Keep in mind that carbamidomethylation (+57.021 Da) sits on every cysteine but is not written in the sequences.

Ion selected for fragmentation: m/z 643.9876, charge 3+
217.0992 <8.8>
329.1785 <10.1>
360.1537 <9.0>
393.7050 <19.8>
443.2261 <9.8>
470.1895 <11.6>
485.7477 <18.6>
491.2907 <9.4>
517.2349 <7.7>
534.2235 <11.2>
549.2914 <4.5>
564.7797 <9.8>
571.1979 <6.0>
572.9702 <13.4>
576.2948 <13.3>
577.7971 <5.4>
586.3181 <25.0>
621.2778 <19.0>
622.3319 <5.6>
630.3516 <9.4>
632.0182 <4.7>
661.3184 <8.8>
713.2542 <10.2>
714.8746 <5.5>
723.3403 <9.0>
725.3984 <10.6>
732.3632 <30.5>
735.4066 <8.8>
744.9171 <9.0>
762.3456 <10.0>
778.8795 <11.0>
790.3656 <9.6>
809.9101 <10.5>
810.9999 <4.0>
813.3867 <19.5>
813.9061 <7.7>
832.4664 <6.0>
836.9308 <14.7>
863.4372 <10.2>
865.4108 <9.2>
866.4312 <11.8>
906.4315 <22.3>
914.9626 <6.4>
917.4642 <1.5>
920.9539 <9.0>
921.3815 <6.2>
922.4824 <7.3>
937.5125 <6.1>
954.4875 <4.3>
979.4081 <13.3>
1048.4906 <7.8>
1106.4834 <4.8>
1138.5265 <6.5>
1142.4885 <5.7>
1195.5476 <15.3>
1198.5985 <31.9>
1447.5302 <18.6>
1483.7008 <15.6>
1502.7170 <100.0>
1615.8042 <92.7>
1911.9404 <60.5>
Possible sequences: none found
Measured neutral mass: 1928.941 Da

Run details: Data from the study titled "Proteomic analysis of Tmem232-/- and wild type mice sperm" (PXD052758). The sample originates from Mus musculus. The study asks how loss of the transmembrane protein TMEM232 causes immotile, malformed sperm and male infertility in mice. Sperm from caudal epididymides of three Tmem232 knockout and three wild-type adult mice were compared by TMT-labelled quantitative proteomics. Proteins were digested with trypsin. Data acquired on timsTOF Pro. Charge deconvolution was applied to those fragments whose charge was readable.